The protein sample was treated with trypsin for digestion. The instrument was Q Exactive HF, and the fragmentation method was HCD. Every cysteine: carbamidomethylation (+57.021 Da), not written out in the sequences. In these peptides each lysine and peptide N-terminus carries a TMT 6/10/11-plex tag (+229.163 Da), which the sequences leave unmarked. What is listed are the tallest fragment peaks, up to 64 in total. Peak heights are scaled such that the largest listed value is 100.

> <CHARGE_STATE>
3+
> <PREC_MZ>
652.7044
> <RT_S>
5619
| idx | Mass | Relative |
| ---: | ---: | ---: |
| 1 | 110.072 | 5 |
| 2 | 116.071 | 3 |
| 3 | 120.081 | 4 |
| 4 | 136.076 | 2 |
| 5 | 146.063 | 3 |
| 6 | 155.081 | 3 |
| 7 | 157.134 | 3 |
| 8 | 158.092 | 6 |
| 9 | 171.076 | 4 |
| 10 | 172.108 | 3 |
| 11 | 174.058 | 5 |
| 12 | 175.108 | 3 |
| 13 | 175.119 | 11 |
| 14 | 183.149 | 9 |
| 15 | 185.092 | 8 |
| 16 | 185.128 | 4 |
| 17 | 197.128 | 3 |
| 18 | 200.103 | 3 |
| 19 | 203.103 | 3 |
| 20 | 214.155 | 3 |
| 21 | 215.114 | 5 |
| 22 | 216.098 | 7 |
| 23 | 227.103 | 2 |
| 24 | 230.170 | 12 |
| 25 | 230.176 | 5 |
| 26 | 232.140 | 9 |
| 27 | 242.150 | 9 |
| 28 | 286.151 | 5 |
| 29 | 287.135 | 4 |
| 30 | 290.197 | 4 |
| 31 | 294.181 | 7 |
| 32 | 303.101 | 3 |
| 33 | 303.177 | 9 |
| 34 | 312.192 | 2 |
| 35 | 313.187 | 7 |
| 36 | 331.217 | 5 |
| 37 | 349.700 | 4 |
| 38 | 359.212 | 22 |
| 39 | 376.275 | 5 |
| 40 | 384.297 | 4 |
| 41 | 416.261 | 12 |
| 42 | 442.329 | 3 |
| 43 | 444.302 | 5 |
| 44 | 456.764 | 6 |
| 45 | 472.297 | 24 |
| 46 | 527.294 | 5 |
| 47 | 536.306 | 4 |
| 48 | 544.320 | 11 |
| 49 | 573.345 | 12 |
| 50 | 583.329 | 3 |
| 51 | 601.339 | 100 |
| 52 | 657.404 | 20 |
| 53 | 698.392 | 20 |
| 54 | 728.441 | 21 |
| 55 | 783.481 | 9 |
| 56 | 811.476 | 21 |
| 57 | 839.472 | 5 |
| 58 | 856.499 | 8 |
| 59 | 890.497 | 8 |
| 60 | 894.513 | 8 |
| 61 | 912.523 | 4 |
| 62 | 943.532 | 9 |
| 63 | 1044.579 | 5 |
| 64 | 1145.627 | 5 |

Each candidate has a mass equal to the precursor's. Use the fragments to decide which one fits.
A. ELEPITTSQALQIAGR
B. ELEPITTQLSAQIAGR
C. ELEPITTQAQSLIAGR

A

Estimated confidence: 99%
Fragment matches: 175.119 [y1+], 232.140 [y2+], 303.177 [y3+], 416.261 [y4+], 544.320 [y5+], 657.404 [y6+], 728.441 [y7+], 856.499 [y8+], 943.532 [y9+], 1044.579 [y10+], 1145.627 [y11+], 359.212 [b1+], 472.297 [b2+], 601.339 [b3+], 698.392 [b4+], 811.476 [b5+], 912.523 [b6+], 158.092 [y1-NH3+], 215.114 [y2-NH3+], 286.151 [y3-NH3+], 527.294 [y5-NH3+], 839.472 [y8-NH3+], 583.329 [b3-H2O+], 894.513 [b6-H2O+], 331.217 [a1+], 444.302 [a2+], 573.345 [a3+], 783.481 [a5+], 157.134 [internal AL-CO], 172.108 [internal QA-CO], 175.108 [internal TT-CO], 185.092 [internal TT-H2O], 185.128 [internal AL], 200.103 [internal QA], 203.103 [internal TT], 214.155 [internal LQ-CO], 216.098 [internal SQ], 227.103 [internal EP], 242.150 [internal LQ], 287.135 [internal SQA], 294.181 [internal PIT-H2O], 312.192 [internal PIT], 313.187 [internal QAL], 230.170 [tag ion]